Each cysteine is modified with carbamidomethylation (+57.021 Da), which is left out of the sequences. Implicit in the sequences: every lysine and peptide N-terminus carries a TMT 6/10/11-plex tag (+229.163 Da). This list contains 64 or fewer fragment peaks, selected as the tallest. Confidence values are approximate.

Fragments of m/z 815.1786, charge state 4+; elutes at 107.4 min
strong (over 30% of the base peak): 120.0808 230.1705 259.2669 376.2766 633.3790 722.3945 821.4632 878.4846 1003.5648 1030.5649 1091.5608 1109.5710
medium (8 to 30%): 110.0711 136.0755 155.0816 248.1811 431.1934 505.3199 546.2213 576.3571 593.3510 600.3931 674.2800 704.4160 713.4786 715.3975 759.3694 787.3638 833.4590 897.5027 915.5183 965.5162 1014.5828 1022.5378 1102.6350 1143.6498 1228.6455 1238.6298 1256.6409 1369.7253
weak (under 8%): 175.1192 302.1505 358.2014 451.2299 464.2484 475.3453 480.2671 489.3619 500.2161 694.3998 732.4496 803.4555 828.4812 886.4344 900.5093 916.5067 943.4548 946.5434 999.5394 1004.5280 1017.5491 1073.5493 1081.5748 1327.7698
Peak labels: {"y1": 376.2766, "y2": 505.3199, "y3": 576.3571, "y4": 633.3790, "y5": 704.4160, "y6": 833.4590, "y7": 946.5434, "y8": 1003.5648, "y9": 1102.6350, "b2": 480.2671, "b3": 593.3510, "b4": 722.3945, "b5": 821.4632, "b6": 878.4846, "b7": 965.5162, "b8": 1022.5378, "b9": 1109.5710, "b10": 1256.6409, "b11": 1369.7253, "b5-H2O": 803.4555, "b8-H2O": 1004.5280, "b9-H2O": 1091.5608, "b10-H2O": 1238.6298, "a4": 694.3998, "a9": 1081.5748, "a10": 1228.6455, "internal PG": 155.0816, "internal PGF": 302.1505, "internal PGFE": 431.1934, "internal PGFED": 546.2213, "internal PGFEDQ": 674.2800, "imm(F)": 120.0808, "imm(Y)": 136.0755, "tag ion": 230.1705}
Leading candidate: YSLEVGSGSFIPGFEDQLVGLEAGAEK - 0.99
Elemental formula: C142[13C]8H231N31[15N]2O47
Monoisotopic mass: 3256.6909 Da
Protein: Trigger factor (tig, P80698)
Residues: 187-213
Observed mass: 3256.685 Da
Specificity: one end was not made by the enzyme
Stretches of unproven order: Y1-S2, P12-L18

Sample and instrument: In terms of species, the sample is from Bacillus subtilis PY79. Protein digestion was performed with trypsin. Spectra were acquired on Orbitrap Fusion.